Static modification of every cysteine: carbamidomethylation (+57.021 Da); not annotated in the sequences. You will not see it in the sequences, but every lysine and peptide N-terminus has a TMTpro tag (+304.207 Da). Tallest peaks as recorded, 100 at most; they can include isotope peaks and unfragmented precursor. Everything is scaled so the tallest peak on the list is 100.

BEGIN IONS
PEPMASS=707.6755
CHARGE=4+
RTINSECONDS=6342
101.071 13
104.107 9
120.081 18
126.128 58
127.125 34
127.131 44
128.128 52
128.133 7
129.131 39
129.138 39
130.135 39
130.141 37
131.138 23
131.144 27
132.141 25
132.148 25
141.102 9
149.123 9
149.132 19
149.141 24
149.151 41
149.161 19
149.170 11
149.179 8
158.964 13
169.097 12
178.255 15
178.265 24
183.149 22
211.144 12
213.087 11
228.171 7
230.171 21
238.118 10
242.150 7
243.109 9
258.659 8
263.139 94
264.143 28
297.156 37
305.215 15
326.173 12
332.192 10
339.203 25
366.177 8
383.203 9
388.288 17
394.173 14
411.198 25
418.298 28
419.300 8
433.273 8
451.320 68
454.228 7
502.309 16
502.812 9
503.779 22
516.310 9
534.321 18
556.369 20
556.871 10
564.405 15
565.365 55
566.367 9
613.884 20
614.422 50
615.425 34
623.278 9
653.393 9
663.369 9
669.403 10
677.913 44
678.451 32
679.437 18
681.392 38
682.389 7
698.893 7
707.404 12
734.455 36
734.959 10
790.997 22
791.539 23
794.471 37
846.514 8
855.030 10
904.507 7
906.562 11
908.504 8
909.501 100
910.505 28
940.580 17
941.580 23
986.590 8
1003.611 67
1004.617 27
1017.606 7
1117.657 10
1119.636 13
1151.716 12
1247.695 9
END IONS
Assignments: 101.071 imm Q, 120.081 imm F, 126.128 reporter, 127.125 reporter, 127.131 reporter, 128.128 reporter, 128.133 reporter, 129.131 reporter, 129.138 reporter, 130.135 reporter, 130.141 reporter, 131.138 reporter, 131.144 reporter, 132.141 reporter, 132.148 reporter, 305.215 tag ion, 326.173 int. IDP, 339.203 int. PLQ, 433.273 b1, 451.320 y1, 454.228 int. DPLQ, 516.310 b2-H2O, 534.321 b2, 556.369 y4^2, 556.871 y4^2 iso1, 564.405 y2, 613.884 y5^2, 653.393 a3, 669.403 y6-NH3^2, 677.913 y6^2, 679.437 y3, 681.392 b3, 734.455 y7^2, 734.959 y7^2 iso1, 790.997 y8^2, 794.471 b4, 846.514 y9-NH3^2, 855.030 y9^2, 909.501 b5, 910.505 b5 iso1, 1017.606 y12^2, 1119.636 b7, 1247.695 b8
Sequences that fit:
1) QTFIDPLQLLQDKDLK [almost certain]
Formula: C111[13C]21H218N24[15N]6O36; Theoretical neutral mass: 2826.6677 Da; Precursor error: +1.8 ppm; Bonds covered: 14 of 15; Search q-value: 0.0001; Source protein: Endophilin-A3 (Sh3gl3, Q62421); Species: Mus musculus

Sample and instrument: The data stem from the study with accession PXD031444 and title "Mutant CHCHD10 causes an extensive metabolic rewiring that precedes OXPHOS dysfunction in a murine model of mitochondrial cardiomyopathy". Sample: Mus musculus. Sample details: material: heart. Peptides were generated by digestion with trypsin. The instrument in this experiment was Orbitrap Fusion Lumos; ions were fragmented by HCD.